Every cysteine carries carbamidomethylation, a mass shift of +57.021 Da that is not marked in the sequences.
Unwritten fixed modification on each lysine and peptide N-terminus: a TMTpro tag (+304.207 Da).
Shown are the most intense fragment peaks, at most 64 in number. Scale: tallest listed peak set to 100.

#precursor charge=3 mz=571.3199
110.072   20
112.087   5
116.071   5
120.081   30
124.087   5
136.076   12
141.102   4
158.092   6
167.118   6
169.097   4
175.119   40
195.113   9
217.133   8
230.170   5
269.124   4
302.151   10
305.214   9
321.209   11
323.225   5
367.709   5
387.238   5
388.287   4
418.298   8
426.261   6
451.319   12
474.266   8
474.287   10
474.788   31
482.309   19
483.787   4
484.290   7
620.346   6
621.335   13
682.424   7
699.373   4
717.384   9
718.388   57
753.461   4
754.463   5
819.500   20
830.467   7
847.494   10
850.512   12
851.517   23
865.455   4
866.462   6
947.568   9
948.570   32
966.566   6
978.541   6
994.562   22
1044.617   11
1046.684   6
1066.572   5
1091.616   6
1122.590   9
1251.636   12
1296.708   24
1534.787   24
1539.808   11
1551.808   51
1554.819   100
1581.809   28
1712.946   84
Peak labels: 112.09 -> imm(R-NH3), 120.08 -> imm(F), 158.09 -> y1-NH3, 175.12 -> y1, 302.15 -> PFG internal, 305.21 -> tag ion, 367.71 -> b4^2+, 474.27 -> y4, 621.34 -> y5, 717.38 -> b4-NH3, 718.39 -> y6, 819.50 -> a5, 830.47 -> b5-NH3, 847.49 -> b5, 865.46 -> y7, 966.57 -> a6, 978.54 -> y8, 994.56 -> b6, 1091.62 -> b7, 1122.59 -> y10, 1251.64 -> y11
Matches:
#1 REGSLFPFGLER (99%)
PTMs: only the fixed ones
Chemical formula: C72[13C]7H123N19[15N]2O21
Precursor mass error: +0.0 ppm
Matched intensity: 31%
Bond coverage: 8 of 11
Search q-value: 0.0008
Source protein: Nidogen-1 (NID1, A0A9F2R418)
Organism: Python bivittatus
Observed mass: 1710.938 Da
Termini: one end was not made by the enzyme
Residues whose order the peaks leave open: G3-S4, G9-E11

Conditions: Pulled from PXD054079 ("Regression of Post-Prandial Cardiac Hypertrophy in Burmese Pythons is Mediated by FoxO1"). In terms of species, the sample is from Python bivittatus. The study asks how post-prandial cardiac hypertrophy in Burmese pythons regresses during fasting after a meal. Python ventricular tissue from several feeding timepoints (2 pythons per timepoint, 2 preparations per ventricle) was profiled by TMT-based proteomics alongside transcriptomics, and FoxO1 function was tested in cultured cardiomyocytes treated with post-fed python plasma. Cleavage enzyme: trypsin. Instrument = Q Exactive HF-X. Note that fragments of known charge are reported as if singly charged.